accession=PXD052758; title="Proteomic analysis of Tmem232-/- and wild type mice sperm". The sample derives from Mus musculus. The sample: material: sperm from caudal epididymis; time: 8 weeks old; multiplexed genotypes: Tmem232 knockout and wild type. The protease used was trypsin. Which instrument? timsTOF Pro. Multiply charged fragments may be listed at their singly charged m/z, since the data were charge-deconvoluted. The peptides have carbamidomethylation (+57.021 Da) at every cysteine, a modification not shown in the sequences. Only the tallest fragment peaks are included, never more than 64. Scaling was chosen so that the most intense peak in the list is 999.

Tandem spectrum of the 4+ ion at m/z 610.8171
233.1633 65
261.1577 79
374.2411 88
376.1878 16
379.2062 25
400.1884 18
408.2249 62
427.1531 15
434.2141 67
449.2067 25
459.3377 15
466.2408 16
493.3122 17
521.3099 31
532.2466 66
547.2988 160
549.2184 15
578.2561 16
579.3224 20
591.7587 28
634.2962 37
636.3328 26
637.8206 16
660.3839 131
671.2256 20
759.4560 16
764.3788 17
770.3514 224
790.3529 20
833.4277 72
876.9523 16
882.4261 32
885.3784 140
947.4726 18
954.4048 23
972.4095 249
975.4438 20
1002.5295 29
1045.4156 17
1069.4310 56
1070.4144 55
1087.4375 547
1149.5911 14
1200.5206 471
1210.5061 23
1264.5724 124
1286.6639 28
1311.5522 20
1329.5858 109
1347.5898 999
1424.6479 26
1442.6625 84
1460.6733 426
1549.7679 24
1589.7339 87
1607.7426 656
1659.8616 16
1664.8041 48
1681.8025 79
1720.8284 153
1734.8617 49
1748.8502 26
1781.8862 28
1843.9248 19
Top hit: QLHSLQGQVYHFQDVLLQMR
ID confidence: 90%
Mods: none
Chemical formula: C109H170N32O30S
Calculated monoisotopic mass: 2439.2481 Da
Intensity explained: 13%
Cleavages seen: 10 of 19
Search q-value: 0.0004
Protein match: Uncharacterized protein (Ulbp3, Q3UW27)
Location: 94-113
Protein's organism: Mus musculus
Assigned peaks: {"379.2062": "b(3)", "434.2141": "y(3)", "449.2067": "b(4)-NH3", "466.2408": "b(4)", "547.2988": "y(4)", "579.3224": "b(5)", "637.8206": "b(11)-NH3(2+)", "660.3839": "y(5)", "759.4560": "y(6)", "882.4261": "b(15)-NH3(2+)", "947.4726": "b(16)(2+)", "1002.5295": "y(8)", "1149.5911": "y(9)", "1286.6639": "y(10)", "1549.7679": "b(13)-NH3", "1664.8041": "b(14)-NH3", "1681.8025": "b(14)", "1843.9248": "y(15)-H2O"}